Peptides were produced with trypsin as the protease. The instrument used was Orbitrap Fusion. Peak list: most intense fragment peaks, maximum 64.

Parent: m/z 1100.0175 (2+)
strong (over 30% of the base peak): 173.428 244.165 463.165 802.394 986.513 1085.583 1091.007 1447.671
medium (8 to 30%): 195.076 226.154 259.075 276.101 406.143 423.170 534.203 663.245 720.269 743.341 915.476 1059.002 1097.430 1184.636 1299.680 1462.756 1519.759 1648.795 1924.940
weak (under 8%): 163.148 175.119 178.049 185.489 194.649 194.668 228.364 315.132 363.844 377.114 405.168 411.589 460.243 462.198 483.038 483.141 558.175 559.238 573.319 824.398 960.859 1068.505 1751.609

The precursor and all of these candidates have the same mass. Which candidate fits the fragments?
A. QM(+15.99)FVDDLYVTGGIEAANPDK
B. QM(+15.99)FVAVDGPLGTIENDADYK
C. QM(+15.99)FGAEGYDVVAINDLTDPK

The answer is C. Matched b and y ions by option: 2 for A, 3 for B and 14 for C.

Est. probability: 0.99
Fragment annotation: 226.154 y2-H2O, 244.165 y2, 259.075 b2-NH3, 276.101 b2, 315.132 internal GAEG, 406.143 b3-NH3, 423.170 b3, 460.243 y4, 463.165 b4-NH3, 534.203 b5-NH3, 573.319 y5, 663.245 b6-NH3, 720.269 b7-NH3, 802.394 y7, 915.476 y8, 986.513 y9, 1085.583 y10, 1091.007 p-H2O^2+, 1097.430 b10-NH3, 1184.636 y11, 1299.680 y12, 1462.756 y13, 1519.759 y14, 1648.795 y15